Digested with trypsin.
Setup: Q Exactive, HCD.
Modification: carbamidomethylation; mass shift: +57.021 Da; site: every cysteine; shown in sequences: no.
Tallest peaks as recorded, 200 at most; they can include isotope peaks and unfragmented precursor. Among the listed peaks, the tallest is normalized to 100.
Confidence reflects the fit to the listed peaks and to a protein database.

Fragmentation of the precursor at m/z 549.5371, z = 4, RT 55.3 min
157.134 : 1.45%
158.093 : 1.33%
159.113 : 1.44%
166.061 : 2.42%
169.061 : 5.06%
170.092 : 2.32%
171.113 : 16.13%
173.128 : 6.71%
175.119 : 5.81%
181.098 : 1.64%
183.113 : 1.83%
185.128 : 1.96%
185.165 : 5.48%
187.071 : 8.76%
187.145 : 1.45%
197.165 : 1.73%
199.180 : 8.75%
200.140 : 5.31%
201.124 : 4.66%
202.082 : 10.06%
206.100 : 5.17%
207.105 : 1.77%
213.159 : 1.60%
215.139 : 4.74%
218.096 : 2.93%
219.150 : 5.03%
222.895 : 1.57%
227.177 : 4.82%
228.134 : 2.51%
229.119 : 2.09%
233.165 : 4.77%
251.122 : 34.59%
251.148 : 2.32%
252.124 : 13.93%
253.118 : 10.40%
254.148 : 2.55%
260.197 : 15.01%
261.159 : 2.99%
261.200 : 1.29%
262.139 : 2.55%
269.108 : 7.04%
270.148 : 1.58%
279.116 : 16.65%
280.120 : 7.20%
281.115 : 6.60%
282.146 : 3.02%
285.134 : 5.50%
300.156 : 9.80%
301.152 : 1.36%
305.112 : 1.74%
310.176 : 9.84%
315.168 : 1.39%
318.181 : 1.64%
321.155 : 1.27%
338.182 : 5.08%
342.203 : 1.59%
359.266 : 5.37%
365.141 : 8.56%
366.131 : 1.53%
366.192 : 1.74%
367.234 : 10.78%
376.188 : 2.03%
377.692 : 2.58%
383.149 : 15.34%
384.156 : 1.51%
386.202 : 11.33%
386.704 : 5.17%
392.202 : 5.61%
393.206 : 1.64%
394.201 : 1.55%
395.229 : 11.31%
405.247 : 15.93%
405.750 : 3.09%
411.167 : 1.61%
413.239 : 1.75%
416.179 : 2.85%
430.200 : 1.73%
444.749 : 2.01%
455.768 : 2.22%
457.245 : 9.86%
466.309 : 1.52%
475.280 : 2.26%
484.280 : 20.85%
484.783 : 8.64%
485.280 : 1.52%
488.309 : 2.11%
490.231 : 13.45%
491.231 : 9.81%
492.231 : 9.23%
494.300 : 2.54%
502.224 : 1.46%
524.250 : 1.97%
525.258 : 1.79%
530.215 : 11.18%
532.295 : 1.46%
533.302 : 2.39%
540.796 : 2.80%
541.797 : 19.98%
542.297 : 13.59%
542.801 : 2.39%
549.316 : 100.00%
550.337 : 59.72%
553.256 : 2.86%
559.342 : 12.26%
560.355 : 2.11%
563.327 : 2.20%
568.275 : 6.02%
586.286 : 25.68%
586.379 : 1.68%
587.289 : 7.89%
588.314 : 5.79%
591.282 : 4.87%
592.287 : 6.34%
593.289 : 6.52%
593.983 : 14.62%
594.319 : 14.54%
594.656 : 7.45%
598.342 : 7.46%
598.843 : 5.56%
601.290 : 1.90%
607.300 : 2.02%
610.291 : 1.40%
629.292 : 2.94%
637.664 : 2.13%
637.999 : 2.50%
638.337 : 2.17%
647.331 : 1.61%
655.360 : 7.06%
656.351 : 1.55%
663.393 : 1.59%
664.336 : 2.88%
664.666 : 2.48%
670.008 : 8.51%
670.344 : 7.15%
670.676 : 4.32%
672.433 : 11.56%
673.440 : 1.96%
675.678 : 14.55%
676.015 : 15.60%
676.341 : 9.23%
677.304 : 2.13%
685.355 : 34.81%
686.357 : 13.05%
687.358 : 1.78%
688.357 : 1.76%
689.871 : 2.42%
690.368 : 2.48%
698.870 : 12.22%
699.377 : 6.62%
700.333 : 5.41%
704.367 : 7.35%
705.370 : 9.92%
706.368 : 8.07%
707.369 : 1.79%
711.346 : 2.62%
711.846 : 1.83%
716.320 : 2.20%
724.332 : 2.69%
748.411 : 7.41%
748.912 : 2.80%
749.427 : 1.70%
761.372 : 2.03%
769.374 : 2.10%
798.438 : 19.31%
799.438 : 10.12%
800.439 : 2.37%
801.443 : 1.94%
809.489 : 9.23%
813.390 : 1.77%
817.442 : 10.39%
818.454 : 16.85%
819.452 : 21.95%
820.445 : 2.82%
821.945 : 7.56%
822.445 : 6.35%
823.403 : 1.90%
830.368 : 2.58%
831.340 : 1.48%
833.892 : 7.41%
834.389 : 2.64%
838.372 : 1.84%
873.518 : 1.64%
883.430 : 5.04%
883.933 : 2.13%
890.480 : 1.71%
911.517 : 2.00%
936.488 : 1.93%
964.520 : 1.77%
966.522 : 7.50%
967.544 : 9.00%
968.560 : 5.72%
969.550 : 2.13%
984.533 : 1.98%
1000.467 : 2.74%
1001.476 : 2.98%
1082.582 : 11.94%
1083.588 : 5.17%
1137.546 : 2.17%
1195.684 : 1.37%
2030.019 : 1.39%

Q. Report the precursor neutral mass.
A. 2194.119 Da, calculated as (m/z − 1.00728) × 4.

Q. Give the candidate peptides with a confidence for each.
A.
1. GLNMHFVSNIDGTHLAEVLK (99%)

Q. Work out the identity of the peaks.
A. y2 +LK (260.197) | y3 +V (359.266) | y4 +E (488.309) | y5 +A (559.342) | y6 +L (672.433) | y7 +H (809.489) | y7++ (405.247) | y8++ +T (455.768) | y9 +G (967.544) | y9++ (484.280) | y10 +D (1082.582) | y10++ (541.797) | y11 +I (1195.684) | y11++ (598.342) | y12++ +N (655.360) | y13++ +S (698.870) | y14++ +V (748.411) | y15++ +F (821.945) | y16++ +H (890.480) | y16+++ (593.983) | y17+++ +M (637.664) | y18+++ +N (675.678) | b2 +GL (171.113) | b5 +NMH (553.256) | b6 +F (700.333) | b9 +VSN (1000.467) | y9-H2O++ (475.280) | y13-H2O++ (689.871) | y13-NH3++ (690.368) | a5 (525.258) | internal VSN (301.152) | internal SNI (315.168) | internal EVL (342.203) | internal NMH (383.149) | internal MHF (416.179) | internal NMHF (530.215) | y2 iso1 (261.200) | internal NMH iso1 (384.156) | y7++ iso1 (405.750) | y9++ iso1 (484.783) | y9++ iso2 (485.280) | y10++ iso1 (542.297) | y10++ iso2 (542.801) | y16+++ iso1 (594.319) | y16+++ iso2 (594.656) | y11++ iso1 (598.843) | y17+++ iso1 (637.999) | y17+++ iso2 (638.337) | y6 iso1 (673.440) | y18+++ iso1 (676.015) | y13++ iso1 (699.377) | y14++ iso1 (748.912) | y15++ iso1 (822.445) | b9 iso1 (1001.476) | y10 iso1 (1083.588)
Another precursor seems to contribute: EGLLVEFYK (2+), giving b2 (187.071) | b3 (300.156) | y2 (310.176) | b4 (413.239) | y3 (457.245) | y4 (586.286) | y5 (685.355) | y6 (798.438)